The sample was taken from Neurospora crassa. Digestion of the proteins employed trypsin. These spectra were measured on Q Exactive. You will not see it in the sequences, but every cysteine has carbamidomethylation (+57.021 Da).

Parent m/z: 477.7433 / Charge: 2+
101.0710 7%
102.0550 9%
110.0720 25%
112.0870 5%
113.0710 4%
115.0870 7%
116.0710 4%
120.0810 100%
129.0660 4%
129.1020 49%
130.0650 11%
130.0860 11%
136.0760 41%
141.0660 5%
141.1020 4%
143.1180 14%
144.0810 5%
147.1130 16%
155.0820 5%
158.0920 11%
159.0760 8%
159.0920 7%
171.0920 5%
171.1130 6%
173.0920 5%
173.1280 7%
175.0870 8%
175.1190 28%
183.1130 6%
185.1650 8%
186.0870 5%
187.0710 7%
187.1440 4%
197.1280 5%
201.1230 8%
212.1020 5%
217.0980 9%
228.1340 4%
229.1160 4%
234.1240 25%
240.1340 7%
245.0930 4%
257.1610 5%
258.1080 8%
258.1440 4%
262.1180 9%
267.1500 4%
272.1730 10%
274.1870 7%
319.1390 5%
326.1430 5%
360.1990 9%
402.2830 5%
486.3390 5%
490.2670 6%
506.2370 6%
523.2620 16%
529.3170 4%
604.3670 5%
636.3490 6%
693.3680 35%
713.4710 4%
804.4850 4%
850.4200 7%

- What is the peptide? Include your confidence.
  NFGLYGQR
Confidence in the match: 99%

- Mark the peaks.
  y1+ = 175.1190 | y3+ = 360.1990 | y4+ = 523.2620 | y5+ = 636.3490 | y6+ = 693.3680 | b2+ = 262.1180 | b3+ = 319.1390 | y1-NH3+ = 158.0920 | y4-NH3+ = 506.2370 | b2-NH3+ = 245.0930 | a2+ = 234.1240 | int(GL-CO) = 143.1180 | int(GL) = 171.1130 | int(GQ) = 186.0870 | imm Q = 101.0710 | imm R-NH3 = 112.0870 | imm F = 120.0810 | imm Y = 136.0760

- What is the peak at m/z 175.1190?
  m/z: 175.1190 | Ion: y1+ | Description: the last residue (R), charge 1+

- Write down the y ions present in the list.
  y1, y3, y4, y5 and y6.